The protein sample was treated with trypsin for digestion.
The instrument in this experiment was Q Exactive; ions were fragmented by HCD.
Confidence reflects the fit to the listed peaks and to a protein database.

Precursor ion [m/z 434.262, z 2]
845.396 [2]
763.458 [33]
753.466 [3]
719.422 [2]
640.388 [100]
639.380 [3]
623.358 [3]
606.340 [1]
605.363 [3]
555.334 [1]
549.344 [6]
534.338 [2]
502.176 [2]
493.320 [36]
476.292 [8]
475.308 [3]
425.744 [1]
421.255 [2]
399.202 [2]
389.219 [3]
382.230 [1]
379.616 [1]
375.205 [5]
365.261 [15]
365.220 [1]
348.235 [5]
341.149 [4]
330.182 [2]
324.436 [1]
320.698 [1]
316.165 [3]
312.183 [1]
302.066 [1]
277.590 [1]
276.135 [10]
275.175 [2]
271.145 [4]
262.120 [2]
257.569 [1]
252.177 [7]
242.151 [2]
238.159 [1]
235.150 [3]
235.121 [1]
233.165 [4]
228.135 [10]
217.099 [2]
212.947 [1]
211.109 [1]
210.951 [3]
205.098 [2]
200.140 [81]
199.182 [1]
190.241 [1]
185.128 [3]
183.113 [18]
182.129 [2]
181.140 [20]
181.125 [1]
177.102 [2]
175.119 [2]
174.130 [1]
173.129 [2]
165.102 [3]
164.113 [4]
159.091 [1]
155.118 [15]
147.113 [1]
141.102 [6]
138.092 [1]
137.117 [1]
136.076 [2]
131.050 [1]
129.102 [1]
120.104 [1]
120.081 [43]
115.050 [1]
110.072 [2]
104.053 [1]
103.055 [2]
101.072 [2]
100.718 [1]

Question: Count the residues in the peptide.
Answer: Length: 7 residues.

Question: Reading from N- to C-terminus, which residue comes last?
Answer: Arginine, i.e. R.

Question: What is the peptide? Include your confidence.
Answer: NLFQLAR(+6)
How sure: confident, 99%
Not ruled out: none

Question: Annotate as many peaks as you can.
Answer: 101.072 (Q immonium); 120.081 (F immonium); 164.113 (y_1-17); 181.140 (y_1); 185.128 (internal-LA); 200.140 (a_2); 211.109 (b_2-17); 228.135 (b_2); 235.150 (y_2-17); 242.151 (internal-QL); 252.177 (y_2); 276.135 (internal-FQ); 312.183 (y_5-17^2+); 320.698 (y_5^2+); 348.235 (y_3-17); 365.261 (y_3); 375.205 (b_3); 389.219 (internal-LFQ); 425.744 (prec-17^2+); 475.308 (y_4-18); 476.292 (y_4-17); 493.320 (y_4); 623.358 (y_5-17); 640.388 (y_5); 753.466 (y_6)

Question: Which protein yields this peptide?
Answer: Vacuolar protein sorting-associated protein 4B (VPS4B, O75351), residues 218 to 224.

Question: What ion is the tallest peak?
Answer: m/z: 640.388 | Ion: y_5 | Description: the last 5 residues (FQLAR), charge 1+

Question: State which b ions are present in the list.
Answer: b2 and b3.